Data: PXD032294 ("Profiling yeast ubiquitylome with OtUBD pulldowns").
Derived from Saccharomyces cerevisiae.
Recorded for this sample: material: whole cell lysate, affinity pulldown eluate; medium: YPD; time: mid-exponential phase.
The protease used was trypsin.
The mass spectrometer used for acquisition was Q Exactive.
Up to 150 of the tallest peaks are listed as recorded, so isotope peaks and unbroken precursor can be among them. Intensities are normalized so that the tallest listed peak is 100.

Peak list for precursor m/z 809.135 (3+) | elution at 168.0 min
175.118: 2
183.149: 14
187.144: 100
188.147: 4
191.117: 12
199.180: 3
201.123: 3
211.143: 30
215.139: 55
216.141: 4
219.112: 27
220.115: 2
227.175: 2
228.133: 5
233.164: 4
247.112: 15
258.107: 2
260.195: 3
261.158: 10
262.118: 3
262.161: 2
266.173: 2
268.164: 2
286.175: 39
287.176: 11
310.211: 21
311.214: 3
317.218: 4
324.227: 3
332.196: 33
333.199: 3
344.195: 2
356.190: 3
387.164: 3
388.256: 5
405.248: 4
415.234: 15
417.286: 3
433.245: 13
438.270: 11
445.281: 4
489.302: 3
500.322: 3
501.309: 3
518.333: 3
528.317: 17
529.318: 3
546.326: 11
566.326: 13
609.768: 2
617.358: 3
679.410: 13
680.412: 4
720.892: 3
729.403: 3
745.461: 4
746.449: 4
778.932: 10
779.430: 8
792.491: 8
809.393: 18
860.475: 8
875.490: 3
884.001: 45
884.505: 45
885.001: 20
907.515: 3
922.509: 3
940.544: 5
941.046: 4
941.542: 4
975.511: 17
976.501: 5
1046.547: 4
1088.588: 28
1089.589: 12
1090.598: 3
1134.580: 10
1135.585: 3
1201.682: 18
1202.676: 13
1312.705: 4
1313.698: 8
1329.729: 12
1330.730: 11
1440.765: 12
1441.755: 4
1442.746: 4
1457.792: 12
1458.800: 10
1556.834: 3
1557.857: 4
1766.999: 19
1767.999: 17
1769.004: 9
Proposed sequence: TLAFLIPLVQQIIDDKQTAGLK
Certainty: 0.90
Close rivals: -
Theoretical neutral mass: 2424.3992 Da; Share of listed intensity explained: 88%; Bonds covered: 18 of 21; Protein: ATP-dependent RNA helicase ROK1 (ROK1, P45818); Taxon: Saccharomyces cerevisiae
Interpreted peaks:
187.14,a2
215.14,b2
884.00,y16(2+)
884.51,y16(2+) iso1
286.18,b3
332.20,internal LAF
211.14,internal IP
1088.59,y10
219.11,internal AF
310.21,internal PLV
885.00,y16(2+) iso2
1767.00,y16
1201.68,y11
528.32,b5-18
975.51,y9
1768.00,y16 iso1
415.23,b4-18
183.15,internal IP-28
566.33,internal PLVQQ
679.41,internal PLVQQI
433.25,b4
1202.68,y11 iso1
1329.73,y12
191.12,internal AF-28
1089.59,y10 iso1
1457.79,y13
1440.77,y13-17
438.27,internal PLVQ
1330.73,y12 iso1
546.33,b5
287.18,b3 iso1
778.93,y14(2+)
1458.80,y13 iso1
261.16,internal FL
1769.00,y16 iso2
860.48,y8
779.43,y14(2+) iso1
940.54,y17(2+)
228.13,internal VQ
388.26,y4
188.15,a2 iso1
941.05,y17(2+) iso1
445.28,internal LAFL
405.25,a4
317.22,y3
745.46,y7
1312.71,y12-17
680.41,internal PLVQQI iso1
941.54,y17(2+) iso2
233.16,internal FL-28
216.14,b2 iso1
518.33,a5
333.20,internal LAF iso1
529.32,b5-18 iso1
875.49,y16-17(2+)
260.20,y2
729.40,y13(2+)
720.89,y13-17(2+)
1556.83,y14
311.21,internal PLV iso1
489.30,y5
356.19,internal VQQ
1090.60,y10 iso2
199.18,internal LI-28
617.36,y6
324.23,internal LIP
220.12,internal AF iso1
262.16,internal FL iso1
227.18,internal LI
268.16,b3-18